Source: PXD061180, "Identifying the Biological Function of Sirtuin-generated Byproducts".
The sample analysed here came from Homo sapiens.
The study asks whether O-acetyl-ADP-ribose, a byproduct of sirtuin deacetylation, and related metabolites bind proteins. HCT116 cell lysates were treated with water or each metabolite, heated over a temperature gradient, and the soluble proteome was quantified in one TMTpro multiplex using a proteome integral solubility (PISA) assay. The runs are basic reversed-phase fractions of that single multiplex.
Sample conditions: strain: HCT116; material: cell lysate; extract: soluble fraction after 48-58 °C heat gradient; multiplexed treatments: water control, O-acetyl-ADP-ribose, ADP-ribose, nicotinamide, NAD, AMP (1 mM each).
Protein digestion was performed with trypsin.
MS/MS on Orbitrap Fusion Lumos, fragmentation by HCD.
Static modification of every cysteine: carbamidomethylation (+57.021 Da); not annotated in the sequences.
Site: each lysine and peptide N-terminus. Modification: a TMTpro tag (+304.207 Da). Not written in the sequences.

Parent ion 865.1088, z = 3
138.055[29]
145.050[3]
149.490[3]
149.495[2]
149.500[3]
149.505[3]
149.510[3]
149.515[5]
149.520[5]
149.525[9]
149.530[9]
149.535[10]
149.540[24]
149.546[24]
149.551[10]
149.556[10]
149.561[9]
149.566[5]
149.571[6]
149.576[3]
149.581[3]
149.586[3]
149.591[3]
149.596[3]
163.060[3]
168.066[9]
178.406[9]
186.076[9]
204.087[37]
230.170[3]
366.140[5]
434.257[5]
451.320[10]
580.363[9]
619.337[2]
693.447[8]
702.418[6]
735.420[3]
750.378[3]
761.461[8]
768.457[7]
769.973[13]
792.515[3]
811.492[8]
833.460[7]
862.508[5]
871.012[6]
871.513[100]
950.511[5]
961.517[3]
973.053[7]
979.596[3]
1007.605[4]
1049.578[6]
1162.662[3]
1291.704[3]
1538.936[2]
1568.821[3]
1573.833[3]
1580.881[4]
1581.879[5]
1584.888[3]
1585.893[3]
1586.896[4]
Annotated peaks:
871.513	Y1++
204.087	oxonium HexNAc
138.055	oxonium HexNAc fragment
769.973	Y0++
451.320	y1
186.076	oxonium HexNAc-H2O
168.066	oxonium HexNAc-2H2O
580.363	y2
693.447	y3
973.053	Y2++
366.140	oxonium HexHexNAc
1007.605	y6
792.515	y4
1538.936	Y0
Sequence: N(HexNAc2Hex4)ISQVLEK [strong, 90%]
Mods: an N-glycan of composition HexNAc2Hex4 on N1; Calculated mass: 2592.3025 Da; Precursor error: +0.8 ppm; Explained intensity: 47%; Cleavages seen: 5 of 7; Protein: Disintegrin and metalloproteinase domain-containing protein 10 (ADAM10, O14672); Protein positions: 439-446; Species: Homo sapiens